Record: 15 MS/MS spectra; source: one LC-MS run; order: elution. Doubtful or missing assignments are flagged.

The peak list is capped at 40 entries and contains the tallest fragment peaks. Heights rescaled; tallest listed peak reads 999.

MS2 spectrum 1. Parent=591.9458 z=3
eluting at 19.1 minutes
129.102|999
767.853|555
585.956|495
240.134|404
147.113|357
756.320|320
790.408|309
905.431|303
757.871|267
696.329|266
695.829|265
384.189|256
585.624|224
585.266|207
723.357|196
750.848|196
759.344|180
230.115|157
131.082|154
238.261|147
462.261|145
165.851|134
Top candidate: [-17.0265]-QKGSEENLDETREQK
Confidence: strong
Matched intensity: 64% | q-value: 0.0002 | Organism: Mus musculus
Explained peaks:
| m/z | ion |
|---|---|
| 129.10 | y1-H2O |
| 767.85 | y13++ |
| 240.13 | b2 |
| 147.11 | y1 |
| 756.32 | b7 |
| 790.41 | y6 |
| 905.43 | y7 |
| 696.33 | y11++ 13C |
| 695.83 | y11++ |
| 384.19 | b4 |
| 759.34 | y13-NH3++ |

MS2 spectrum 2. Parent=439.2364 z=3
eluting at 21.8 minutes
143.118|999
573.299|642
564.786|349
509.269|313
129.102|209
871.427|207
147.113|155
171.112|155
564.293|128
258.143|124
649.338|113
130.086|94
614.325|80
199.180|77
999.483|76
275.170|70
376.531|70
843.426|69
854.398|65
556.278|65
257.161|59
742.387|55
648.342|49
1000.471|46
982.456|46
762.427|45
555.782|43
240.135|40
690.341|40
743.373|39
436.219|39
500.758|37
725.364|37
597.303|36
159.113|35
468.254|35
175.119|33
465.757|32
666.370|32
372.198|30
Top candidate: GLQSRIEQEQK
Confidence: very strong
Matched intensity: 70% | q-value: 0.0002
Explained peaks:
| m/z | ion |
|---|---|
| 143.12 | a2 |
| 573.30 | y9++ |
| 564.79 | y9-NH3++ |
| 509.27 | y8++ |
| 129.10 | y1-H2O |
| 147.11 | y1 |
| 171.11 | b2 |
| 564.29 | y9-H2O++ |
| 258.14 | y2-NH3 |
| 130.09 | y1-NH3 |
| 275.17 | y2 |
| 257.16 | y2-H2O |
| 500.76 | y8-NH3++ |
| 465.76 | y7++ |
| 372.20 | int QSR |

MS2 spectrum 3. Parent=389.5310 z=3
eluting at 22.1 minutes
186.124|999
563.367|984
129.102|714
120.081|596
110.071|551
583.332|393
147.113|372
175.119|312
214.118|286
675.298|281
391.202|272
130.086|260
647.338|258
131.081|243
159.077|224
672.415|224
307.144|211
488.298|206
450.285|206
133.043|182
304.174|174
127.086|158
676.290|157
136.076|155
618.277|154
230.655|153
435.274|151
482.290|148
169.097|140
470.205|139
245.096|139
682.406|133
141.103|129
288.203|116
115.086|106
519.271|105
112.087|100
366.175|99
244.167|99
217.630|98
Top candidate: FRALC[+57.0215]QPM[+15.9949]K
Confidence: strong
Matched intensity: 28% | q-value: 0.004 | Organism: Mus musculus
Explained peaks:
| m/z | ion |
|---|---|
| 129.10 | y1-H2O |
| 120.08 | immonium F |
| 147.11 | y1 |
| 391.20 | y3 |
| 130.09 | y1-NH3 |
| 488.30 | b4 |
| 133.04 | immonium C(cam) |
| 304.17 | b2 |
| 112.09 | immonium R-NH3 |

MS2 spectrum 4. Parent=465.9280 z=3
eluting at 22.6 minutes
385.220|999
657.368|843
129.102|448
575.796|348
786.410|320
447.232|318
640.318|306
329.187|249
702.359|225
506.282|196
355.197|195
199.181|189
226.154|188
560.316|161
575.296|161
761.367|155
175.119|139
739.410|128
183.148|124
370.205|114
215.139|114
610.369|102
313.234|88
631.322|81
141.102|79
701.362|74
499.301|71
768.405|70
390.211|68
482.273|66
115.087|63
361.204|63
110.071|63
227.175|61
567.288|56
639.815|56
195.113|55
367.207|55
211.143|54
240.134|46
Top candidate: RLDPKEPLGSQR
Confidence: very strong
Matched intensity: 62% | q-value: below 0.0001 | Organism: Mus musculus
Explained peaks:
| m/z | ion |
|---|---|
| 385.22 | b3 |
| 657.37 | y6 |
| 786.41 | y7 |
| 447.23 | y4 |
| 329.19 | y6++ |
| 506.28 | y9++ |
| 355.20 | int PKE |
| 226.15 | int PK |
| 560.32 | y5 |
| 175.12 | y1 |
| 739.41 | b6 |
| 183.15 | int PL-CO |
| 370.21 | b6++ |
| 610.37 | b5 |
| 768.41 | y7-H2O |
| 390.21 | y3 |
| 482.27 | b4 |
| 361.20 | b6-H2O++ |
| 367.21 | b3-H2O |
| 211.14 | int PL |

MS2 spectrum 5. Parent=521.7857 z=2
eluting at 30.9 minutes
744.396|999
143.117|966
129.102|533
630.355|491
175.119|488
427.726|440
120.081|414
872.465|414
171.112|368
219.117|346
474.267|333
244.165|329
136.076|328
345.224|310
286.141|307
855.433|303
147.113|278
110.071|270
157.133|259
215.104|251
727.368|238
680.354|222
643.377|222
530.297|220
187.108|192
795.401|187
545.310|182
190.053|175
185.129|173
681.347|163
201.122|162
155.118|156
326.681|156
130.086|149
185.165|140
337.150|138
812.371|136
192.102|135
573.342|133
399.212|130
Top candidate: GLQNGVEGLR
Confidence: very strong
Matched intensity: 49% | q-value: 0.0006 | Organism: Mus musculus
Explained peaks:
| m/z | ion |
|---|---|
| 744.40 | y7 |
| 143.12 | a2 |
| 630.36 | y6 |
| 175.12 | y1 |
| 427.73 | y8-H2O++ |
| 872.47 | y8 |
| 171.11 | b2 |
| 474.27 | y4 |
| 345.22 | y3 |
| 286.14 | int GVE |
| 855.43 | y8-NH3 |
| 727.37 | y7-NH3 |
| 573.34 | y5 |

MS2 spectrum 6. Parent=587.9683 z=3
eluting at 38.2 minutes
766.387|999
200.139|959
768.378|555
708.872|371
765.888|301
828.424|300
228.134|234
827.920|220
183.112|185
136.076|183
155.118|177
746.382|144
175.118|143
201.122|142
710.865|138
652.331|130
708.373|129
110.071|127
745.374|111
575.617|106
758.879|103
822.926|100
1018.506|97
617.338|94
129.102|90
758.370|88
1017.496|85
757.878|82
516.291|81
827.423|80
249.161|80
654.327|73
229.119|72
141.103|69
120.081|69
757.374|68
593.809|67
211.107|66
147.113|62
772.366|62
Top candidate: LYDLAGPSSIESEPRK
Confidence: weak
Explained peaks:
| m/z | ion |
|---|---|
| 136.08 | immonium Y |
| 745.37 | y6 |
| 129.10 | y1-H2O |
| 249.16 | a2 |
| 593.81 | y11++ |
| 147.11 | y1 |

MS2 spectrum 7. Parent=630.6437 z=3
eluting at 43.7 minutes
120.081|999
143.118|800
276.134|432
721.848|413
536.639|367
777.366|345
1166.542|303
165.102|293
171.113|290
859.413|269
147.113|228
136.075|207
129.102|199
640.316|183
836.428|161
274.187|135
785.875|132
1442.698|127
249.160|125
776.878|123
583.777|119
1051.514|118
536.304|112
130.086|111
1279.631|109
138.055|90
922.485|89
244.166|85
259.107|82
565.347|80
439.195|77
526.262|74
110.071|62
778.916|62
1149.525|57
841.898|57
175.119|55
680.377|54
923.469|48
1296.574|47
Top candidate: AM[+15.9949]DNMTVRVPEAVADVR
Confidence: strong
Matched intensity: 5% | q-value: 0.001 | Organism: Mus musculus
Explained peaks:
| m/z | ion |
|---|---|
| 836.43 | y15++ |
| 274.19 | y2 |
| 778.92 | y14++ |
| 175.12 | y1 |
Apparently also in the isolation window: AVFQYIDENQDRYVK, charge 3, m/z 629.98; its peaks: y1 147.11, b2 171.11, y4 565.35, y5 680.38, y8 1051.51, y9 1166.54, y10 1279.63, y11 1442.70

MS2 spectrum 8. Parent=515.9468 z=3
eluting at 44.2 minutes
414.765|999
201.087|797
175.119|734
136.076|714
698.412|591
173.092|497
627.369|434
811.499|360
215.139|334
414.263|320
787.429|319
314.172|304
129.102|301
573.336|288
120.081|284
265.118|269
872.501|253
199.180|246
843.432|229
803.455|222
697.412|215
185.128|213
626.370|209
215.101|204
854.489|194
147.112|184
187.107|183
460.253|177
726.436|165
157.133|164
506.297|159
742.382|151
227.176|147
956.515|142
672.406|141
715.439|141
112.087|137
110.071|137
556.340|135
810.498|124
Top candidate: YEALLLTHETSIR
Confidence: strong
Matched intensity: 28% | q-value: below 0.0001 | Organism: Mus musculus
Explained peaks:
| m/z | ion |
|---|---|
| 175.12 | y1 |
| 136.08 | immonium Y |
| 627.37 | y11++ |
| 314.17 | int EAL |
| 265.12 | a2 |
| 843.43 | y7 |
| 742.38 | y6 |
| 956.52 | y8 |
| 112.09 | immonium R-NH3 |
| 110.07 | immonium H |

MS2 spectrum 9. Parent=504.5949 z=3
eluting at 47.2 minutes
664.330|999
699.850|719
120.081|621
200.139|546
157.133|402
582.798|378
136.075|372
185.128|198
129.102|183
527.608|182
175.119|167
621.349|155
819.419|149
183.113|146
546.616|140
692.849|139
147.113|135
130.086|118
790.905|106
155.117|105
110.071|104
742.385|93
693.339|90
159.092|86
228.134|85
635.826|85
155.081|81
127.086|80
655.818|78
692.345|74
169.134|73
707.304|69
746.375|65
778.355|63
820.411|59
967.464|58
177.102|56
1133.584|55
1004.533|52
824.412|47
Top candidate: LAYGSRQDFLWR
Confidence: strong
Matched intensity: 56% | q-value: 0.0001 | Organism: Mus musculus
Explained peaks:
| m/z | ion |
|---|---|
| 664.33 | y10++ |
| 699.85 | y11++ |
| 120.08 | immonium F |
| 157.13 | a2 |
| 582.80 | y9++ |
| 136.08 | immonium Y |
| 185.13 | b2 |
| 175.12 | y1 |
| 621.35 | y4 |
| 159.09 | immonium W |
| 655.82 | y10-NH3++ |

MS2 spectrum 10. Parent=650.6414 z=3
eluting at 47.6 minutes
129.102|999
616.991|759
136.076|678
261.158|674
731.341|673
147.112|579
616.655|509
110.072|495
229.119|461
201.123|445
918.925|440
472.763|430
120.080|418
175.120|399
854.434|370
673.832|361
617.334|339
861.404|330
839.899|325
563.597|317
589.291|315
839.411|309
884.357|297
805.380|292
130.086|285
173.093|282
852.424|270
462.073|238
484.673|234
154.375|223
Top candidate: LDLM[+15.9949]DEGTDARDVLENK
Confidence: strong
Matched intensity: 45% | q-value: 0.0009
Explained peaks:
| m/z | ion |
|---|---|
| 129.10 | y1-H2O |
| 261.16 | y2 |
| 731.34 | y13++ |
| 147.11 | y1 |
| 229.12 | b2 |
| 201.12 | a2 |
| 918.93 | y16++ |
| 472.76 | y8++ |
| 673.83 | y12++ |
| 861.40 | y15++ |
| 130.09 | y1-NH3 |

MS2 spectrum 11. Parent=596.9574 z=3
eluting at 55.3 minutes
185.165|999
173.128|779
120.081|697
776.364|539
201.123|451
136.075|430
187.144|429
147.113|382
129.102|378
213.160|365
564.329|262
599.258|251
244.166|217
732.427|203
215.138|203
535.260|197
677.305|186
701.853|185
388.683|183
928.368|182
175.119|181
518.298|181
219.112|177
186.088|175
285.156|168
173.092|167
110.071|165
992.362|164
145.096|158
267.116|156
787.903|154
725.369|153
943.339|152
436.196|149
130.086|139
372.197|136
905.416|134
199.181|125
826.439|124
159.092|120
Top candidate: TLGQWIAENPDC[+57.0215]LGSK
Confidence: weak
Explained peaks:
| m/z | ion |
|---|---|
| 776.36 | y7 |
| 187.14 | a2 |
| 147.11 | y1 |
| 129.10 | y1-H2O |
| 244.17 | a3 |
| 215.14 | b2 |
| 388.68 | y7++ |
| 130.09 | y1-NH3 |
| 159.09 | immonium W |

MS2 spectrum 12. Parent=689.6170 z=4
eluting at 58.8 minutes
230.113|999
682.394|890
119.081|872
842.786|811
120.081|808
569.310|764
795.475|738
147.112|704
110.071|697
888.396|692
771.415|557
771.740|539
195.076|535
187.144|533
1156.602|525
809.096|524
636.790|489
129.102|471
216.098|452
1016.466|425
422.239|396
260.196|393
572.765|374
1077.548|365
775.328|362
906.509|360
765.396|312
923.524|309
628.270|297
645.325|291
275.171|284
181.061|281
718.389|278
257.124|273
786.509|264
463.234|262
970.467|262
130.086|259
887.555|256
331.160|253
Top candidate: TQTLC[+57.0215]TESVQRNELAHTLSNVILK
Confidence: strong
Matched intensity: 35% | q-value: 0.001 | Organism: Mus musculus
Explained peaks:
| m/z | ion |
|---|---|
| 230.11 | b2 |
| 842.79 | y22+++ |
| 147.11 | y1 |
| 110.07 | immonium H |
| 187.14 | y3++ |
| 1156.60 | y20++ |
| 809.10 | y21+++ |
| 129.10 | y1-H2O |
| 260.20 | y2 |
| 786.51 | y7 |
| 130.09 | y1-NH3 |
| 887.56 | y8 |
| 331.16 | b3 |

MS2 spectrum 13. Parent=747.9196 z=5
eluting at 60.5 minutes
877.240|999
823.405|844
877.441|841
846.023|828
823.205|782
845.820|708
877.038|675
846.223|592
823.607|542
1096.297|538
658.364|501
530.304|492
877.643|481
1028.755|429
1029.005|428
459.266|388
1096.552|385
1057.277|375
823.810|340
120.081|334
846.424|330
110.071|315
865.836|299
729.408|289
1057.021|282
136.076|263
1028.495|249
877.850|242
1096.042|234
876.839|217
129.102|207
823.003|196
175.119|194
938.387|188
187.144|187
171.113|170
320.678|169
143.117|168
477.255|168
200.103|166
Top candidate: [+42.0106]-ADPRQEFDTMEDHAGDYTLLQDQEGDM[+15.9949]DHGLK
Confidence: very weak
Could also be: [+42.0106]-ADPRQEFDTM[+15.9949]EDHAGDYTLLQDQEGDMDHGLK, very weak
The peaks do not settle the modification site.
Explained peaks for the leading candidate:
| m/z | ion |
|---|---|
| 120.08 | immonium F |
| 110.07 | immonium H |
| 136.08 | immonium Y |
| 129.10 | y1-H2O |

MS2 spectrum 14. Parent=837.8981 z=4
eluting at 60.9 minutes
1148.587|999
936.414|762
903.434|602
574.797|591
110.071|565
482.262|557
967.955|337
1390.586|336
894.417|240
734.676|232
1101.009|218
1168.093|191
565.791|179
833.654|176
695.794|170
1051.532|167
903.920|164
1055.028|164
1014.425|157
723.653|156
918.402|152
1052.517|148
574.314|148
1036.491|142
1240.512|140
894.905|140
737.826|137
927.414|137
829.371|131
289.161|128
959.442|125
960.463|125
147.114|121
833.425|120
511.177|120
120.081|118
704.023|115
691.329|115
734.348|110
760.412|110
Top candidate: GQDHVDFSQPEPHTVLFHEPGSFSVWVGGR
Confidence: strong
Matched intensity: 59% | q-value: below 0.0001 | Organism: Mus musculus
Explained peaks:
| m/z | ion |
|---|---|
| 1148.59 | y11 |
| 574.80 | y11++ |
| 110.07 | immonium H |
| 967.96 | b17++ |
| 894.42 | b16++ |
| 734.68 | b19+++ 13C |
| 1101.01 | b19++ |
| 1168.09 | y21++ |
| 565.79 | y11-H2O++ |
| 833.65 | parent-NH3++++ |
| 1051.53 | y10 |
| 1055.03 | y19++ |
| 1014.43 | b9 |
| 574.31 | y5 |
| 1036.49 | b18++ |
| 1240.51 | b11 |
| 737.83 | b13++ |
| 829.37 | b15-NH3++ |
| 289.16 | y3 |
| 959.44 | b17-NH3++ |
| 120.08 | immonium F |
| 691.33 | b18+++ |
| 734.35 | b19+++ |
| 760.41 | y7 |

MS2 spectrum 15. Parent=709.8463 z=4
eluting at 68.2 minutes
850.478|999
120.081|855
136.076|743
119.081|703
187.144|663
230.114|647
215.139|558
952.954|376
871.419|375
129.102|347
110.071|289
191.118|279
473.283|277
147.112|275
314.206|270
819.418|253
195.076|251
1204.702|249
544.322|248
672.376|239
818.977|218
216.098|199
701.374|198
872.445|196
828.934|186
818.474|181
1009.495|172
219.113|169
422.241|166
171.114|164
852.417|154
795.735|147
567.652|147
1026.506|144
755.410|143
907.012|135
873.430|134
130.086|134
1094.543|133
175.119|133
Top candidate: AFYAPVHADDLREGAQYLM[+15.9949]QAAGLGR
Confidence: strong
Matched intensity: 38% | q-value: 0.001
Explained peaks:
| m/z | ion |
|---|---|
| 120.08 | immonium F |
| 136.08 | immonium Y |
| 952.95 | b17++ |
| 871.42 | b16++ |
| 110.07 | immonium H |
| 191.12 | a2 |
| 473.28 | y5 |
| 819.42 | y8 |
| 544.32 | y6 |
| 672.38 | y7 |
| 1009.50 | b18++ |
| 219.11 | b2 |
| 873.43 | y24+++ |
| 1094.54 | y20++ |
| 175.12 | y1 |

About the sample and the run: The study's record names Homo sapiens and Mus musculus. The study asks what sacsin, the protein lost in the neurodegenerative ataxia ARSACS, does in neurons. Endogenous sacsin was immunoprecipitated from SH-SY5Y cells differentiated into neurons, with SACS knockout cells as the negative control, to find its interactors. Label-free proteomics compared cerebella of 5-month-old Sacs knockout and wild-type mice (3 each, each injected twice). The sample: strain: C57BL/6; material: cerebellum; genotype: Sacs knockout; extract: whole tissue lysate (8 M urea); method: Orbitrap Exploris 480. Proteins were proteolysed with trypsin. The fragments were produced by HCD.